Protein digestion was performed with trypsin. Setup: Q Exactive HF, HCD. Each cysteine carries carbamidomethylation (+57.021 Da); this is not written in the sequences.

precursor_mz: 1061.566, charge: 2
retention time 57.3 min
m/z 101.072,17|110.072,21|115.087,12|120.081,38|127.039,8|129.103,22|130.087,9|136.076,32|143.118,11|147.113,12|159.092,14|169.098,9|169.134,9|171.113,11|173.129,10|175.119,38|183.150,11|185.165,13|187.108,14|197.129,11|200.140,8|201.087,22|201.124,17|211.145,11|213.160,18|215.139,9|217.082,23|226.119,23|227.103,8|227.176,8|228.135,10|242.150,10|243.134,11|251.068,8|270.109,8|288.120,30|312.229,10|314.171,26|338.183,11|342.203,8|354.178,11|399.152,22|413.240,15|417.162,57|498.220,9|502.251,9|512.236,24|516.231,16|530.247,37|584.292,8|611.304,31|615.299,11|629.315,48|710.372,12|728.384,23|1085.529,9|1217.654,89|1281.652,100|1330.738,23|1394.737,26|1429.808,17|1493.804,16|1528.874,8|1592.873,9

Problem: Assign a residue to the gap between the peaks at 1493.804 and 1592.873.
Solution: With a residue mass of 99.068, valine (V) matches the gap of 99.069.

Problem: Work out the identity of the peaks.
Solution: y1 +R at 175.12, y2 +Y at 338.18, y9 at 1085.53, y11 +PV at 1281.65, y12 +L at 1394.74, y13 +V at 1493.80, y14 +V at 1592.87, b2 +SE at 217.08, b3 +A at 288.12, b4 +Q(deam) at 417.16, b5 +I at 530.25, b6 +V at 629.32, b7 +V at 728.38, y10-NH3^2+ at 584.29, y11-CH4SO at 1217.65, y12-CH4SO at 1330.74, y13-CH4SO at 1429.81, y14-CH4SO at 1528.87, b3-H2O at 270.11, b4-H2O at 399.15, b5-H2O at 512.24, b6-H2O at 611.30, b7-H2O at 710.37, a5 at 502.25, PV-CO internal at 169.13, VT-CO internal at 173.13, LP-CO internal at 183.15, IV-CO internal at 185.17, PV internal at 197.13, EA internal at 201.09, VT internal at 201.12, LP internal at 211.15, IV internal at 213.16, TI internal at 215.14, Q(deam)I internal at 243.13, IVV internal at 312.23, AQ(deam)I internal at 314.17, Q(deam)IV internal at 342.20, AQ(deam)IV internal at 413.24, imm Y at 136.08

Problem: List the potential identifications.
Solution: SEAQ(deam)IVVLPVGTIVTM(ox)EYR (high, 99%)

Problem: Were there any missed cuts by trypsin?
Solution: Zero.

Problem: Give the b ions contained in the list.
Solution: b2, b3, b4, b5, b6 and b7.